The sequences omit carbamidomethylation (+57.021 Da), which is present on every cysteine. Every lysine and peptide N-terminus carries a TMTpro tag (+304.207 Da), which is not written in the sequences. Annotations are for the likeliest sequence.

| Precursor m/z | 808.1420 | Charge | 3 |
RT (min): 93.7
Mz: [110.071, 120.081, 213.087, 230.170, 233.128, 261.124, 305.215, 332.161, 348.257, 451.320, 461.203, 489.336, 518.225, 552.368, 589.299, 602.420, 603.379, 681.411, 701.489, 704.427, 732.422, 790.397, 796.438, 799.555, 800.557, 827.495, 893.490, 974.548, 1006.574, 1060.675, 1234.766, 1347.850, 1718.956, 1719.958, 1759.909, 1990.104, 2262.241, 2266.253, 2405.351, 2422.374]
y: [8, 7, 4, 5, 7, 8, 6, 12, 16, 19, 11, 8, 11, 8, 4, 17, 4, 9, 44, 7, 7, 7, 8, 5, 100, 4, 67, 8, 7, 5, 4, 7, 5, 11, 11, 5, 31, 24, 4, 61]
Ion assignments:
ion	m/z
y1 +K	451.32
y2 +T	552.37
y3 +E	681.41
y4 +D	796.44
y5 +P	893.49
y6 +I	1006.57
b2 +AL	489.34
b3 +I	602.42
b4 +V	701.49
b5 +V	800.56
b7 +PY	1060.68
a1	348.26
int. PD	213.09
int. PY-CO	233.13
int. PY	261.12
int. PYA	332.16
int. PYAE	461.20
int. PYAEG	518.23
cleaved tag	305.22
Proposed peptide: ALIVVPYAEGVIPDETK
Probability correct: 0.99
Theoretical neutral mass: 2421.4016 Da
Mass error: +1.1 ppm
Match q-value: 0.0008
Organism: Rattus norvegicus
Neutral mass: 2421.404 Da
Order not fixed by the main ion series: A1-L2, P6-Y7, A8-V11

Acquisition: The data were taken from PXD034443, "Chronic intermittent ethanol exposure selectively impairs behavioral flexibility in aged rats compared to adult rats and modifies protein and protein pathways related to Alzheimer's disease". The sample is from Rattus norvegicus. Conditions of this sample: material: hippocampus; time: aged (70 weeks old at start); tmt mix: ethanol gavage and water gavage rats; fraction: 6. enzyme=trypsin. Instrument for these spectra: Q Exactive HF.